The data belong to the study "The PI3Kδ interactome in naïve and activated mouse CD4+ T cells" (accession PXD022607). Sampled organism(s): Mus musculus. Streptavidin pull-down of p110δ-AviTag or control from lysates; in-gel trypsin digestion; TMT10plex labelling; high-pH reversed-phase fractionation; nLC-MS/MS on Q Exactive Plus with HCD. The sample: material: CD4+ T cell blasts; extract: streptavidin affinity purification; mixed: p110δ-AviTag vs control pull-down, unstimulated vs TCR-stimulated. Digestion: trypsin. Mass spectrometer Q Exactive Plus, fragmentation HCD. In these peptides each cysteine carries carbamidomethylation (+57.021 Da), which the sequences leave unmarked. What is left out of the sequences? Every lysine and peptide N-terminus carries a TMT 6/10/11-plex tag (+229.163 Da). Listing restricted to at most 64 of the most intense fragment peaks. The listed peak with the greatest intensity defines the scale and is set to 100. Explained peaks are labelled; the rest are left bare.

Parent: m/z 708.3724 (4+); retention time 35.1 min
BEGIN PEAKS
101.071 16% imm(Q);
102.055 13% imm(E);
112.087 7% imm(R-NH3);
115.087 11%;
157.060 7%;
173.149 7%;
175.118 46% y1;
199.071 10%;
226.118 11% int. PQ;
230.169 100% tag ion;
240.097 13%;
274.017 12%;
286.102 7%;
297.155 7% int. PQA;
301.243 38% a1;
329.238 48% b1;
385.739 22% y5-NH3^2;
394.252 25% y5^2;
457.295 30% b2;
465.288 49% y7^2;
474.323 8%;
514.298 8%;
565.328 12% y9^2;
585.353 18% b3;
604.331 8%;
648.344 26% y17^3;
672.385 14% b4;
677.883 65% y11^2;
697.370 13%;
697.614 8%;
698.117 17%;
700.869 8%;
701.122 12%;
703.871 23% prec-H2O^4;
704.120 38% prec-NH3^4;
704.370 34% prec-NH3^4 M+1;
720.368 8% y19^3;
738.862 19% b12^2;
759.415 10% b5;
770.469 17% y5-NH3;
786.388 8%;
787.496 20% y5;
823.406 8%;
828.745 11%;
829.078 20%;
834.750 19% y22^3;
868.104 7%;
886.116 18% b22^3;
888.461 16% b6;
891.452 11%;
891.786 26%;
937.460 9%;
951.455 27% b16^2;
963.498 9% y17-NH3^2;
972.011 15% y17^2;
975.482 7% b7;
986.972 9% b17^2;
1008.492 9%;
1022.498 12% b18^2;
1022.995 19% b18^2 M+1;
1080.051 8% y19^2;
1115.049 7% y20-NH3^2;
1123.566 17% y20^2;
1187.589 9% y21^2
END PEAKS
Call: VQQSSESSGNSRPQAEAAPGTKR
Estimated confidence: firm, 99%
Modified residues: only the fixed ones | Chemical formula: C110[13C]8H198N36[15N]2O42 | Error: -4.6 ppm | Explained intensity: 78% | Backbone bonds with an ion: 13 of 22 | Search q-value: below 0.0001 | Source protein: Zinc finger CCCH domain-containing protein 11A (Zc3h11a, Q6NZF1) | Location: 461-483 | Order not shown by the fragments: S8-R12, P13-Q14, A15-E16, P19-K22